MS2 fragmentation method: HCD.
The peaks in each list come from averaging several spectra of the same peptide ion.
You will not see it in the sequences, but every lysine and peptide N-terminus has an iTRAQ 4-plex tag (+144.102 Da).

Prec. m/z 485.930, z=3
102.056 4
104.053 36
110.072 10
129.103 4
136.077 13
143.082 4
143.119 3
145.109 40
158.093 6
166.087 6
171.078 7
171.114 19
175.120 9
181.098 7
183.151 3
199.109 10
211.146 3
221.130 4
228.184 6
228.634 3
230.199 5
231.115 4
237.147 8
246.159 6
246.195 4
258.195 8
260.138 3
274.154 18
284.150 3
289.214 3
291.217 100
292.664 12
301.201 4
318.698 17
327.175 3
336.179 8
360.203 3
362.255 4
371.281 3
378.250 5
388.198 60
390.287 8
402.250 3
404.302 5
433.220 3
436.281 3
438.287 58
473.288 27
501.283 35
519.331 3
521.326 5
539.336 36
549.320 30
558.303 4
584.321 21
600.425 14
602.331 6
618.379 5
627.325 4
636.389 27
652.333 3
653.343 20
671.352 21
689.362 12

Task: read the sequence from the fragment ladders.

Neutral precursor mass: 1454.768 Da, from m/z 485.930 at charge 3+.

y ladder (C-terminus first), start = water + proton (19.018):
y1 291.217: +272.199 = K(+144.10)
y2 438.287: +147.070 = F
y3 539.336: +101.049 = T
y4 636.389: +97.053 = P
How far from the last y ion to MH+? 819.39 = a gap (residues unknown)

b ions: N-terminus first, starting mass one proton (1.007):
b1 274.154: +273.147 = E with the terminal +144.10
b2 388.198: +114.044 = N
b3 501.283: +113.085 = L/I
b4 602.331: +101.048 = T
b5 689.362: +87.031 = S

Given the precursor mass, the b ion at 689.362 and the y ion at 636.389 break bonds that are 131.03 apart: M

The matched peptide is ENITSMPTFK, calculated mass 1454.768 Da. The mass differences alone cannot distinguish L from I.

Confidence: high
Peak labels: y1+ 291.22, y2+ 438.29, y3+ 539.34, y4+ 636.39, y4++ 318.70, b1+ 274.15, b2+ 388.20, b3+ 501.28, b4+ 602.33, b5+ 689.36, y3-H2O+ 521.33, y4-H2O+ 618.38, b4-H2O+ 584.32, b5-H2O+ 671.35, a1+ 246.16, a2+ 360.20, a3+ 473.29, internal PT-CO 171.11, internal PT-H2O 181.10, internal PT 199.11, internal ITSM 433.22, immonium E 102.06, immonium M 104.05, tag ion 145.11